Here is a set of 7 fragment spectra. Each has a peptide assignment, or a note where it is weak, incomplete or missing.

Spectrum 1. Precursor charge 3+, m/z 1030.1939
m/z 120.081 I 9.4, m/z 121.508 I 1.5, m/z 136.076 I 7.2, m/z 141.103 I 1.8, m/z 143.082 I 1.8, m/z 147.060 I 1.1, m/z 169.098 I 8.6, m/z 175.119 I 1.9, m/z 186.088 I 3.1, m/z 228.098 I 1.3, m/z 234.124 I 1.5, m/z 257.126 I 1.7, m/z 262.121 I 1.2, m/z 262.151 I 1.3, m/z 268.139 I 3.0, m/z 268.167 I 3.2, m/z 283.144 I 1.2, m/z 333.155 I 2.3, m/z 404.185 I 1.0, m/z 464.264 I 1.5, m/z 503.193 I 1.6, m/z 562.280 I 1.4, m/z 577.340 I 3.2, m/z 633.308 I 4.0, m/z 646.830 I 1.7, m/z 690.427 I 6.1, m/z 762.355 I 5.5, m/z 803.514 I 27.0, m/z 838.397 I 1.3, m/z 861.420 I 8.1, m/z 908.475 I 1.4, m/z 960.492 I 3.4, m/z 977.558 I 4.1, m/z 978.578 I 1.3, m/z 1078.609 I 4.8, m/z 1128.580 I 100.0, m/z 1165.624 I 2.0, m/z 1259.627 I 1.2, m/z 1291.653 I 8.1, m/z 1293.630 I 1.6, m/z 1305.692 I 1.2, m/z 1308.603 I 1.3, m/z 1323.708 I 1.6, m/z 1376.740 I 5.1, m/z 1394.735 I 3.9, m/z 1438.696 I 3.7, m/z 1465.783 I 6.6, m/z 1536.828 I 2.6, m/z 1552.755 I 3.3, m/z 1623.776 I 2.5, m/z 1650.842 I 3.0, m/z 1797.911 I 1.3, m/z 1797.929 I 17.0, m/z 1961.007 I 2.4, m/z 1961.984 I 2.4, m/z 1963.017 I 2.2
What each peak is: y1 175.119, y2 262.151, y4 562.280, y5 633.308, y6 762.355, y7 861.420, y8 960.492, y10 1128.580, y11 1291.653, y12 1438.696, y13 1552.755, y14 1623.776, b2 268.139, b4 464.264, b5 577.340, b6 690.427, b7 803.514, b8 977.558, b9 1078.609, b10 1165.624, b12 1323.708, b13 1394.735, b14 1465.783, b15 1536.828, b16 1650.842, b17 1797.929, b18 1961.007, b12-18 1305.692, b13-18 1376.740, int PA-28 141.103, int AA 143.082, int PA 169.098, int AN 186.088, int AAN 257.126, int PAV 268.167, int ANF 333.155, imm F 120.081, imm Y 136.076
Best candidate: [-17.0265]-QRPVLLIC[+71.0371]TSGTAAANFYPAVVEAHYSR 90%
Taxon: Bacillus subtilis; Precursor neutral mass: 3087.560 Da

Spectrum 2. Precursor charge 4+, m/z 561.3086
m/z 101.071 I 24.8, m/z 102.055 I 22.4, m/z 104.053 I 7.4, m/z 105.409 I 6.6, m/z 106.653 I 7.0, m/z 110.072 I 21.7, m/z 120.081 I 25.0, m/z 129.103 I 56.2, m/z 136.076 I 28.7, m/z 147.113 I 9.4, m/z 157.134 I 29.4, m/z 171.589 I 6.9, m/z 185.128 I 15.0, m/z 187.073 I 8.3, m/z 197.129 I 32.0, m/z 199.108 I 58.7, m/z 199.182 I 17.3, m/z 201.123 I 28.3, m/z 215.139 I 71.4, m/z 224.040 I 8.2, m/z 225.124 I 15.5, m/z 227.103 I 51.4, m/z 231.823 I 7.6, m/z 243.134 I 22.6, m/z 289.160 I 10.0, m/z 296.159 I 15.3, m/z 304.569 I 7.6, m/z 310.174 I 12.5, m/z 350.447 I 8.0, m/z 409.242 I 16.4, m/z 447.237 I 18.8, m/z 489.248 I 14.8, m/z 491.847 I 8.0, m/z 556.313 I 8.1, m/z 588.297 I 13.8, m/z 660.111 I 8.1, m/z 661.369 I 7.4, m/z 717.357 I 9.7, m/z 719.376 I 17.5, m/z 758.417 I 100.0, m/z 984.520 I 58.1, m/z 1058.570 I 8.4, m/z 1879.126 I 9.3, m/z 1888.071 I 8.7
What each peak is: y1 147.113, y2 310.174, y3 447.237, y5 661.369, y6 758.417, y8 984.520, b2 243.134, y1-18 129.103, b2-18 225.124, b3-18 296.159, b4-18 409.242, a1 102.055, a2 215.139, int LA-28 157.134, int LA 185.128, int GE 187.073, int PT 199.108, int PE 227.103, imm Q 101.071, imm H 110.072, imm Y 136.076
Best candidate: ELALLYKGEQLPEPTLHYK 90%
Formula: C105H164N24O30; Calculated mass: 2241.2045 Da; Mass error: +0.3 ppm; Taxon: Bacillus subtilis; Precursor neutral mass: 2241.205 Da

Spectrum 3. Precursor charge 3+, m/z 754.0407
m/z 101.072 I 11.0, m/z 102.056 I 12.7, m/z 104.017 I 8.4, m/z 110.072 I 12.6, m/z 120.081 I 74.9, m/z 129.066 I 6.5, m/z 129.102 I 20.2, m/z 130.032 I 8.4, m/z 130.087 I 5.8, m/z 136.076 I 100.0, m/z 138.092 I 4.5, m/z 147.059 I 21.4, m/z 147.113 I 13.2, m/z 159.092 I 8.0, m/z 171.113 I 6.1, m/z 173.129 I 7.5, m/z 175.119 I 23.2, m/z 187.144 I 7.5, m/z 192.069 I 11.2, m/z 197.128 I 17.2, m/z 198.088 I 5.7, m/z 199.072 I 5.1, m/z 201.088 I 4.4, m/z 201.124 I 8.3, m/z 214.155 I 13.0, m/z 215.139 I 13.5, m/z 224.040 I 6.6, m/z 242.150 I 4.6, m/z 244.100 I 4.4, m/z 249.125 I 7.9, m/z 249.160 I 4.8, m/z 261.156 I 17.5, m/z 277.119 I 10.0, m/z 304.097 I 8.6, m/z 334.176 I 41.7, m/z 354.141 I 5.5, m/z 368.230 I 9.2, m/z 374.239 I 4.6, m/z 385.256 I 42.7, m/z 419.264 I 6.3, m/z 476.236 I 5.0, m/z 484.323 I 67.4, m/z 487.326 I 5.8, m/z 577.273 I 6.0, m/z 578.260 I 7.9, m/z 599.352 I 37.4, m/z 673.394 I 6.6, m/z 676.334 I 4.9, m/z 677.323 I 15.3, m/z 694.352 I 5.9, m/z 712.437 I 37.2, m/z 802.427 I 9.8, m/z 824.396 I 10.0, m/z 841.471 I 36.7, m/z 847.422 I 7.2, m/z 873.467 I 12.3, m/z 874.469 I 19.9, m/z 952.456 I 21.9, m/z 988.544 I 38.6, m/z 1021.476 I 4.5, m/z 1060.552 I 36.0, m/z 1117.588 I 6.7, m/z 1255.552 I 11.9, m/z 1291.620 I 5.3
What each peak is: y1 175.119, y3 385.256, y4 484.323, y5 599.352, y6 712.437, y7 841.471, y8 988.544, y9 1117.588, b2 242.150, b6 694.352, y3-17 368.230, b5-18 577.273, b5-17 578.260, b6-18 676.334, b6-17 677.323, b7-17 824.396, b8-17 952.456, b8-18^2 476.236, b10-17 1255.552, a1 101.072, a2 214.155, int LS-28 173.129, int VP 197.128, int LS 201.124, int EF-28 249.125, int EF 277.119, int C[+71.0371]E 304.097, int SEH 354.141, imm E 102.056, imm H 110.072, imm F 120.081
Best candidate: QLSEHVFQC[+71.0371]EFELDVPLR 90%
Taxon: Bacillus subtilis; Precursor neutral mass: 2259.100 Da

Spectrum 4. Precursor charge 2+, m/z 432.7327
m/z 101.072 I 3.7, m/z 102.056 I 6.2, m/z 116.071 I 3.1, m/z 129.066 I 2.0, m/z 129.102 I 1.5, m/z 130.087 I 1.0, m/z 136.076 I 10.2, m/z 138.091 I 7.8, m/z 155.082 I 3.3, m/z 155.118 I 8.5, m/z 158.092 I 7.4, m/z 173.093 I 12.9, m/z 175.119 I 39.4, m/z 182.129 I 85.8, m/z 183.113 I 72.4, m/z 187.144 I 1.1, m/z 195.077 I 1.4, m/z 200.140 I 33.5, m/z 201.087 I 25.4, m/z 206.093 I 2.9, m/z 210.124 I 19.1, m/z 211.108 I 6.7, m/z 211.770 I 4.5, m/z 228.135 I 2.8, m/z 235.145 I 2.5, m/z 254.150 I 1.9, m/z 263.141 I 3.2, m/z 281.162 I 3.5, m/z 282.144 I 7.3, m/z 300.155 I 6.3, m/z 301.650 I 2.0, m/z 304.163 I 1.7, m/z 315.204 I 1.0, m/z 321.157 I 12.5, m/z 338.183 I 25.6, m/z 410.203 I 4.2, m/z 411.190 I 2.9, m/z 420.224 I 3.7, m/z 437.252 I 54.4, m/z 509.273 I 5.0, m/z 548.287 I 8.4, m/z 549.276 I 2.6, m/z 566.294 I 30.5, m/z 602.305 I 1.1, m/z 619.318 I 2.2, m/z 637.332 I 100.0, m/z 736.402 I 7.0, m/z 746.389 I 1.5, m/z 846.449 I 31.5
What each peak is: y1 175.119, y2 338.183, y3 437.252, y4 566.294, y5 637.332, y6 736.402, b2 228.135, y1-17 158.092, y2-17 321.157, y3-17 420.224, y4-18 548.287, y5-18 619.318, b2-18 210.124, b2-17 211.108, b3-18 281.162, b3-17 282.144, b4-18 410.203, b4-17 411.190, b5-18 509.273, a1 101.072, a2 200.140, int AE-28 173.093, int AE 201.087, int VY-28 235.145, int VY 263.141, int VAE 300.155, imm E 102.056, imm Y 136.076
Best candidate: QVAEVYR 99%
Formula: C38H61N11O12; Calculated mass: 863.4501 Da; Mass error: +0.8 ppm; Taxon: Bacillus subtilis; Precursor neutral mass: 863.451 Da

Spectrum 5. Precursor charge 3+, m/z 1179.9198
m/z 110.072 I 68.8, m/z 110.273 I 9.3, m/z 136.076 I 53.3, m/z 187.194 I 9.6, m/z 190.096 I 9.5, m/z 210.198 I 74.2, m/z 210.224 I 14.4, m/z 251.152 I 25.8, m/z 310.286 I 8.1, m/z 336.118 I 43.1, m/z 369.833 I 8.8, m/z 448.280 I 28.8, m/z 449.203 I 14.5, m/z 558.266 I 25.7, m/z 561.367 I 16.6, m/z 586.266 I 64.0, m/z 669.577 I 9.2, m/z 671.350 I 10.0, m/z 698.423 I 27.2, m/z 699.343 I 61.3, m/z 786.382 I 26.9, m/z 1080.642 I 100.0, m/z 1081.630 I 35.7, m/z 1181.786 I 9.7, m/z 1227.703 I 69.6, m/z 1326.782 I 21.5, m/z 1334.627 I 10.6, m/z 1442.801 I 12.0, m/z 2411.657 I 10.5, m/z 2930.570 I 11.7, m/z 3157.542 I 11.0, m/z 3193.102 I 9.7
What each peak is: y4 448.280, y5 561.367, y6 698.423, y10 1080.642, y11 1227.703, y12 1326.782, b3 336.118, b4 449.203, b5 586.266, b6 699.343, b7 786.382, b12 1334.627, a5 558.266, a6 671.350, int IH 251.152, imm H 110.072, imm Y 136.076
Best candidate: GDYIHLSPNTHVNMSQSTNDVFPTAIHISTLK 90%
Formula: C155H241N43O50S; Calculated mass: 3536.7358 Da; Mass error: +0.5 ppm; Taxon: Bacillus subtilis; Precursor neutral mass: 3536.738 Da

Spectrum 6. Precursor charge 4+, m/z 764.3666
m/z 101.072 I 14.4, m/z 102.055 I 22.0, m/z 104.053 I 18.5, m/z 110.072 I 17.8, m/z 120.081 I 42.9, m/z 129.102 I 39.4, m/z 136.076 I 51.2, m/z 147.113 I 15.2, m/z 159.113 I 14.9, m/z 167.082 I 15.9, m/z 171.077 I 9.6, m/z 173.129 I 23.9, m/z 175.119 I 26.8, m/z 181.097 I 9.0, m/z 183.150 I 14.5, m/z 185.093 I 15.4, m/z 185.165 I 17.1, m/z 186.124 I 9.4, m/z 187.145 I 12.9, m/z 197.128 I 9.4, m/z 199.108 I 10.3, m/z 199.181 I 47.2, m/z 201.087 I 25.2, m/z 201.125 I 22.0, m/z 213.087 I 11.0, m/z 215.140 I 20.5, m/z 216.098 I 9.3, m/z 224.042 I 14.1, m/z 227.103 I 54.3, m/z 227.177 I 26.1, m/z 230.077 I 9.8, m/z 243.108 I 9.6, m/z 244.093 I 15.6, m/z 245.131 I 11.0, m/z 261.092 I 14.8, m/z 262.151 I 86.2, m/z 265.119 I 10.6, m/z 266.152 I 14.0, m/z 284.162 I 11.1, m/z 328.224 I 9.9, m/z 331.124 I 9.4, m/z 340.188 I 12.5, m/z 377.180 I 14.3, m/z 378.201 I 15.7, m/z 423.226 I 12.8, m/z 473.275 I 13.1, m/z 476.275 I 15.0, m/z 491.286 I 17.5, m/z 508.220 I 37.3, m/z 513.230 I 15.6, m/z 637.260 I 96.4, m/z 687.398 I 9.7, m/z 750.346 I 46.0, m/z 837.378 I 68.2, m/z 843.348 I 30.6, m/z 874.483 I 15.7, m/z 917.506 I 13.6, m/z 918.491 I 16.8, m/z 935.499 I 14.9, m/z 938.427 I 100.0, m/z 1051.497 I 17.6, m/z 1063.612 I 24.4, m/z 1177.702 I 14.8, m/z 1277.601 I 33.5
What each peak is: y1 175.119, y2 262.151, y3 377.180, y4 508.220, y5 637.260, y6 750.346, y7 837.378, y8 938.427, y11 1277.601, b2 227.177, b3 328.224, b4 491.286, b8 935.499, b4-18 473.275, b8-18 917.506, a2 199.181, int PS-18 167.082, int SI-28 173.129, int PS 185.093, int LT-28 187.145, int LT-18 197.128, int EP-28 199.108, int SI 201.125, int DP 213.087, int LT 215.140, int SQ 216.098, int EP 227.103, int ND 230.077, int QD 244.093, int EM 261.092, int TY 265.119, int PSV-18 266.152, int PSV 284.162, int DSQ 331.124, int PEI 340.188, int LTY 378.201, int PSVND 513.230, imm Q 101.072, imm E 102.055, imm M 104.053, imm Y 136.076
Best candidate: LLTYLTTEPSVNDSQDPEITSIEMDSR 99%
Formula: C129H208N32O51S; Calculated mass: 3053.4387 Da; Mass error: -0.5 ppm; Taxon: Bacillus subtilis; Precursor neutral mass: 3053.437 Da

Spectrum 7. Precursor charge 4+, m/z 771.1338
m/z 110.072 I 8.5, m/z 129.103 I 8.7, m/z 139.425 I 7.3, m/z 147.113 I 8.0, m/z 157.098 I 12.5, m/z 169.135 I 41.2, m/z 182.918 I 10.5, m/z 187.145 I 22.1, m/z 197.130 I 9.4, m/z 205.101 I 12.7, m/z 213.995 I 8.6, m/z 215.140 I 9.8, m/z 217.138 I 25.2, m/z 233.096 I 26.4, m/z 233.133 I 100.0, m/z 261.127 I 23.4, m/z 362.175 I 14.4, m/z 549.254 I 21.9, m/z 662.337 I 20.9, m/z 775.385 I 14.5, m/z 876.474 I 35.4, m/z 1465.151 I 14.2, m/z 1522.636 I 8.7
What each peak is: y1 147.113, y5 549.254, y6 662.337, y8 876.474, b2 261.127, b3 362.175, y1-18 129.103, b2-64 197.130, a2 233.133, int IT-28 187.145, int TM-28 205.101, int IT 215.140, int TM 233.096, imm H 110.072
Best candidate: M[+15.9949]ITMLENALTHPEHTIDELTLISDAEK 60%; something unlisted 40%
Precursor neutral mass: 3080.506 Da

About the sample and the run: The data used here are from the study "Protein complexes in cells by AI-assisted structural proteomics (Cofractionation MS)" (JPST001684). Material from Bacillus subtilis subsp. subtilis str. 168 was analysed. Cleaved with trypsin. Note that the instrument was Q Exactive.